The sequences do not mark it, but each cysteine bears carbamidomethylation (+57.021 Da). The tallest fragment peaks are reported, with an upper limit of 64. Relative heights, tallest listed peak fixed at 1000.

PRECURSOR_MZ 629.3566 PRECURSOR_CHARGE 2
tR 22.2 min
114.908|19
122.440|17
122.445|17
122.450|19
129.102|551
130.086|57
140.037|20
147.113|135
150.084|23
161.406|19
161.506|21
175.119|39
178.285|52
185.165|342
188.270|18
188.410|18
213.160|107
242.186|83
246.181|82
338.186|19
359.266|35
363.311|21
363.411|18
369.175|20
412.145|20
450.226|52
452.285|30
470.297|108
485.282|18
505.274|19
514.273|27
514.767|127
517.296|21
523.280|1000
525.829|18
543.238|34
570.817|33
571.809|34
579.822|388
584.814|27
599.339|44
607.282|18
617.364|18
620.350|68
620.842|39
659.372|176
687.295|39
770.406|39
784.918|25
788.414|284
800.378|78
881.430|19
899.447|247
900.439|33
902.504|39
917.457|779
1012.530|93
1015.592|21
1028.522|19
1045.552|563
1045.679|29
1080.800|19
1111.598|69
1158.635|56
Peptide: VLKEEGNELVK (confidence 99%)
Mods: none; Formula: C55H96N14O19; Calculated monoisotopic mass: 1256.6976 Da; Error: +0.8 ppm; Explained intensity: 87%; Bonds covered: 9 of 10; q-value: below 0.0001; Source protein: Mitochondrial import receptor subunit TOM34 (TOMM34, Q15785); Residues: 195-205; Organism: Homo sapiens; Neutral mass: 1256.699 Da; Order taken from the database: G6-N7
Annotation: 129.102: y1-H2O+; 130.086: y1-NH3+; 147.113: y1+; 185.165: a2+; 213.160: b2+; 242.186: internal LK; 246.181: y2+; 359.266: y3+; 450.226: b8++; 452.285: b4-H2O+; 470.297: b4+; 514.273: y9-H2O++; 514.767: y9-NH3++; 523.280: y9++; 570.817: y10-H2O++; 579.822: y10++; 599.339: b5+; 620.350: p-H2O++; 620.842: p-NH3++; 659.372: y6+; 770.406: b7+; 788.414: y7+; 881.430: b8-H2O+; 899.447: b8+; 917.457: y8+; 1012.530: b9+; 1028.522: y9-NH3+; 1045.552: y9+; 1111.598: b10+; 1158.635: y10+

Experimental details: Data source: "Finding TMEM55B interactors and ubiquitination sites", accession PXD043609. Material from Homo sapiens was analysed. The protein sample was treated with trypsin for digestion. Fragmentation was carried out by HCD, with Orbitrap Fusion Lumos as the instrument.